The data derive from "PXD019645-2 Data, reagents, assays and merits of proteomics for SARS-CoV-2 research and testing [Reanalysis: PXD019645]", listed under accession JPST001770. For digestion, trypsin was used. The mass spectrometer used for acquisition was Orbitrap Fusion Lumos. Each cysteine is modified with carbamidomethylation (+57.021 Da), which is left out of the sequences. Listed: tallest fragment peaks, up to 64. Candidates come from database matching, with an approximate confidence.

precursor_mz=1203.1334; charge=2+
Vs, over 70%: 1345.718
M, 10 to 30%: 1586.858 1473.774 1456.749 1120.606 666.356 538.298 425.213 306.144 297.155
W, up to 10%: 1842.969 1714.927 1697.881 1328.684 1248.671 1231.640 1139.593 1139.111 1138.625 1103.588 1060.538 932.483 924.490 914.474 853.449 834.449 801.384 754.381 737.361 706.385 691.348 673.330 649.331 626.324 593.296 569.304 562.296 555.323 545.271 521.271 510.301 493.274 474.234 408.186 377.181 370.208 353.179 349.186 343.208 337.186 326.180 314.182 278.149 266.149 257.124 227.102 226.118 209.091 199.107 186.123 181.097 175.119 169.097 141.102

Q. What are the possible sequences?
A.
* EPPAPAQQLQPQPVAVQGPEPAR (0.99)

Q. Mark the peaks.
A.
141.10	int(PA-CO)
169.10	int(PA)
175.12	y1
199.11	a2
209.09	b2-H2O
226.12	int(QP)
227.10	b2
257.12	int(QQ)
266.15	int(PPA)
297.16	int(PAQ)
306.14	b3-H2O
326.18	y3-NH3
337.19	int(PAPA)
343.21	y3
370.21	int(QQL)
377.18	b4-H2O
425.21	int(PAQQ)
474.23	b5-H2O
493.27	int(PQPVA)
538.30	int(PAQQL)
545.27	b6-H2O
562.30	int(PPAPAQ)
569.30	y5
626.32	y6
666.36	int(PAQQLQ)
673.33	b7-H2O
737.36	y7-NH3
754.38	y7
801.38	b8-H2O
853.45	y8
914.47	b9-H2O
924.49	y9
932.48	b9
1060.54	b10
1103.59	y11-NH3
1120.61	y11
1139.59	b11-H2O
1231.64	y12-NH3
1248.67	y12
1328.68	y13-NH3
1345.72	y13
1456.75	y14-NH3
1473.77	y14
1586.86	y15
1697.88	y16-NH3
1714.93	y16
1842.97	y17

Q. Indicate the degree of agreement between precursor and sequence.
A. The calculated m/z equals 1203.1322; accordingly, the error equals +1.0 ppm.

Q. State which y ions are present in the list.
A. y1, y3, y5, y6, y7, y8, y9, y11, y12, y13, y14, y15, y16 and y17.

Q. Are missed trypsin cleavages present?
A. The peptide contains none.